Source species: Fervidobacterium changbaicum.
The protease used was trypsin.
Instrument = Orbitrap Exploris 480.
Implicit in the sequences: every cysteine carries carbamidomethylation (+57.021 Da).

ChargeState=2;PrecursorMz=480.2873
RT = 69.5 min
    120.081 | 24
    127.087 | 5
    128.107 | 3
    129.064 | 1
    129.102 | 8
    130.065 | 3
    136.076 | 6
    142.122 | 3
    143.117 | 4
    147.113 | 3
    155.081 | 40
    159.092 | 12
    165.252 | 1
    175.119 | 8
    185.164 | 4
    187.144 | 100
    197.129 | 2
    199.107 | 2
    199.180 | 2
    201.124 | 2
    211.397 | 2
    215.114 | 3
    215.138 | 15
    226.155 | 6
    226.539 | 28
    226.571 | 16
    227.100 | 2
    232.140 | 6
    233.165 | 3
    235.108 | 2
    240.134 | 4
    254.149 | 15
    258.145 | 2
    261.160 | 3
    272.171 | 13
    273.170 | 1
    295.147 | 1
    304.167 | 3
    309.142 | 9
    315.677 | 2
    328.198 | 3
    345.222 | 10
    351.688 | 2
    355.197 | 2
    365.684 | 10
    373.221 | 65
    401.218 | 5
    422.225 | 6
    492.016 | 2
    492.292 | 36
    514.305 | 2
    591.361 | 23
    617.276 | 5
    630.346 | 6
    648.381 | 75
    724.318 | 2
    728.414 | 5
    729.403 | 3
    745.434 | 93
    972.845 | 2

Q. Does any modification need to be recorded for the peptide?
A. No, none.

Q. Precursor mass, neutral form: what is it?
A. In daltons, 958.560, from (m/z − 1.00728) × 2.

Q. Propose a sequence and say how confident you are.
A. TLPGVFLGR, confident

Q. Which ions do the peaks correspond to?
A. 175.119 (y1), 232.140 (y2), 345.222 (y3), 492.292 (y4), 591.361 (y5), 648.381 (y6), 745.434 (y7), 373.221 (y7++), 215.138 (b2), 215.114 (y2-NH3), 328.198 (y3-NH3), 728.414 (y7-NH3), 197.129 (b2-H2O), 187.144 (a2), 127.087 (internal-PG-CO), 155.081 (internal-PG), 233.165 (internal-FL-CO), 254.149 (internal-PGV), 261.160 (internal-FL), 304.167 (internal-GVF), 401.218 (internal-PGVF), 514.305 (internal-PGVFL), 120.081 (imm. F)

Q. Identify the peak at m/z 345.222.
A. The m/z 345.222 peak is y3, meaning the last 3 residues (LGR), charge 1+.

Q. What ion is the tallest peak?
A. The ion observed at m/z 187.144 is a2. It represents the first 2 residues (TL), charge 1+, minus CO.